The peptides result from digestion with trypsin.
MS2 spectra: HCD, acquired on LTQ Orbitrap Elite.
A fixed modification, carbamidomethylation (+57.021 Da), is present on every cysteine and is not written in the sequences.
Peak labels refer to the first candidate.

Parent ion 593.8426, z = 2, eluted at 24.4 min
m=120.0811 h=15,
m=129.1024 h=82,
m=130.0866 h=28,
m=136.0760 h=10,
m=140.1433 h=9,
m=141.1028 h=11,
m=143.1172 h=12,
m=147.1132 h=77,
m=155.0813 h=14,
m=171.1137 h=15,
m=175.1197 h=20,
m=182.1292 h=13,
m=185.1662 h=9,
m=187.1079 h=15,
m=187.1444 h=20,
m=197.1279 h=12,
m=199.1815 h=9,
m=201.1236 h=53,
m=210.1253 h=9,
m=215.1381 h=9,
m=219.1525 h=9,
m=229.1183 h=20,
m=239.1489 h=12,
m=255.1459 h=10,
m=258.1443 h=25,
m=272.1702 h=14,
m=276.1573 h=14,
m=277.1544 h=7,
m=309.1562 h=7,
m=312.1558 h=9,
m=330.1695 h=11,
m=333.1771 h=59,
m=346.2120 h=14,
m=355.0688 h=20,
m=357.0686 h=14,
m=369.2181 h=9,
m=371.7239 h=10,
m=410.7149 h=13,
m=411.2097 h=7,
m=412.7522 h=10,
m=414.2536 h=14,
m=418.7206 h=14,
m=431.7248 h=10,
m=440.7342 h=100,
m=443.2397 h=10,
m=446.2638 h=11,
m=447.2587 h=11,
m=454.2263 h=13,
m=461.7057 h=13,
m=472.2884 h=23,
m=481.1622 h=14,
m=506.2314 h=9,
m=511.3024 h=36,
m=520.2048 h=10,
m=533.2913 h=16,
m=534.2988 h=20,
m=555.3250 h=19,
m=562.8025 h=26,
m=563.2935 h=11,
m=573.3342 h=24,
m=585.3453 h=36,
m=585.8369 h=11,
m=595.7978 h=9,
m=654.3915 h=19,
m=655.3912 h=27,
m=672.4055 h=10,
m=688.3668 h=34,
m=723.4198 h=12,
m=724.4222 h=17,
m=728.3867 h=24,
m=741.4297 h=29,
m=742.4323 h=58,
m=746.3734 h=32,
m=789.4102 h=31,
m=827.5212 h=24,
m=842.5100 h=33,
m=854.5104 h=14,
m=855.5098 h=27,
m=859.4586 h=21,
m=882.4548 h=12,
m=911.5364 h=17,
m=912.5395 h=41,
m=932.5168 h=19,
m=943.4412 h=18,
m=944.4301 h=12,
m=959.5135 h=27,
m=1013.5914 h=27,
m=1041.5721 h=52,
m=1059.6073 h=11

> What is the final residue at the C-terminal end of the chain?
K, lysine.

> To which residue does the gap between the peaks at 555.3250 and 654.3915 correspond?
Gap: 99.0665 | Match: valine (V) | Residue mass: 99.0684

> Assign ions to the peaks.
147.1132 (y1 +K); 276.1573 (y2 +E); 333.1771 (y3 +G); 446.2638 (y4 +I); 533.2913 (y5 +S); 555.3250 (b5); 654.3915 (b6 +V); 741.4297 (b7 +S); 854.5104 (b8 +I); 911.5364 (b9 +G); 129.1024 (y1-H2O); 130.0866 (y1-NH3); 258.1443 (y2-H2O); 239.1489 (b2-NH3); 723.4198 (b7-H2O); 447.2587 (b9-H2O++)

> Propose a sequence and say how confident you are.
VRADLVSIGEK [0.99]

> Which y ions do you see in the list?
y1, y2, y3, y4 and y5.

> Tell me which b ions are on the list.
b5, b6, b7, b8 and b9.